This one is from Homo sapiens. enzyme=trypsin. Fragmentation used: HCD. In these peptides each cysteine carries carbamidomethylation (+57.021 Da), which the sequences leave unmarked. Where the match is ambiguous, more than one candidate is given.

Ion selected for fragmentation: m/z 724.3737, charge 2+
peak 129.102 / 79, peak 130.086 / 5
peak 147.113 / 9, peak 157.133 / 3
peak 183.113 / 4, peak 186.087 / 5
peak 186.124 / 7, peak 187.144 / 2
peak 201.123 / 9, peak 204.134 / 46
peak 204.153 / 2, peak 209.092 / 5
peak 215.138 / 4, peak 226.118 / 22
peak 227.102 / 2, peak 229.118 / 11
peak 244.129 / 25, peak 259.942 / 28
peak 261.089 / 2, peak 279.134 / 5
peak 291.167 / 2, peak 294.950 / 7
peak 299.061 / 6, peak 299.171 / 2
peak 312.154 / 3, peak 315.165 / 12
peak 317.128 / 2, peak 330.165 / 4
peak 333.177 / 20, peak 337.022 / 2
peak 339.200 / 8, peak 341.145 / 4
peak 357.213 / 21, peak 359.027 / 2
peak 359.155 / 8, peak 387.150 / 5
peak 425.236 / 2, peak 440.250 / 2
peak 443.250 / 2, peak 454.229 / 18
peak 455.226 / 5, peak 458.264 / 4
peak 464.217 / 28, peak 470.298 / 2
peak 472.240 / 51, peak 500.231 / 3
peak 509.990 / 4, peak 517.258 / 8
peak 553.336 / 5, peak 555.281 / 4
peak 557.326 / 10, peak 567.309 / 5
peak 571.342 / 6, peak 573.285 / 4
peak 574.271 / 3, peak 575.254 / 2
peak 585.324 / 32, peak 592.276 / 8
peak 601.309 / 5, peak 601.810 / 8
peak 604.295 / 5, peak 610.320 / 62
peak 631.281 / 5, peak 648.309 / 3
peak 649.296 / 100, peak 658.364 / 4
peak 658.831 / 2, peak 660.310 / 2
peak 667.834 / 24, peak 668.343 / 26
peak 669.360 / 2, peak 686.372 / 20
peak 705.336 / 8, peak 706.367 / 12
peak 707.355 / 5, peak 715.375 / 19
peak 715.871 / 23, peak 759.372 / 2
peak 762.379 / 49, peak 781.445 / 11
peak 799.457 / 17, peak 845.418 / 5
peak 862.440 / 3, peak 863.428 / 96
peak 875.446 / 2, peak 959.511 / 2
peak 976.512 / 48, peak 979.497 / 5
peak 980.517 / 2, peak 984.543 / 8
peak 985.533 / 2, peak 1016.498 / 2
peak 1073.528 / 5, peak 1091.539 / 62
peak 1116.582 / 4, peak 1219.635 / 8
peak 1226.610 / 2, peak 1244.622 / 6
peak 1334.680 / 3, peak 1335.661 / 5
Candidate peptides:
* LDKDLTIGQMQ(+0.98)GK 99%
Modified residues: deamidation on Q11 | Formula: C61H106N16O22S | Monoisotopic mass: 1446.7388 Da | Explained intensity: 80% | Observed mass: 1446.733 Da
Interpreted peaks: 147.113 [y1], 204.134 [y2], 333.177 [y3], 464.217 [y4], 592.276 [y5], 649.296 [y6], 762.379 [y7], 863.428 [y8], 976.512 [y9], 1091.539 [y10], 1219.635 [y11], 610.320 [y11++], 667.834 [y12++], 229.118 [b2], 357.213 [b3], 472.240 [b4], 585.324 [b5], 686.372 [b6], 799.457 [b7], 984.543 [b9], 1244.622 [b11], 129.102 [y1-H2O], 130.086 [y1-NH3], 186.124 [y2-H2O], 315.165 [y3-H2O], 575.254 [y5-NH3], 845.418 [y8-H2O], 1073.528 [y10-H2O], 601.309 [y11-H2O++], 601.810 [y11-NH3++], 658.831 [y12-H2O++], 339.200 [b3-H2O], 454.229 [b4-H2O], 567.309 [b5-H2O], 781.445 [b7-H2O], 1226.610 [b11-H2O], 201.123 [a2], 557.326 [a5], 715.375 [prec-H2O++], 186.087 [GQ internal], 187.144 [LT-CO internal], 215.138 [LT internal], 244.129 [DK internal], 261.089 [MQ(+0.98) internal], 299.171 [IGQ internal], 312.154 [DLT-H2O internal], 317.128 [GQM internal], 330.165 [DLT internal], 359.155 [DKD internal], 443.250 [DLTI internal], 458.264 [KDLT internal], 715.871 [prec-H2O++ M+1]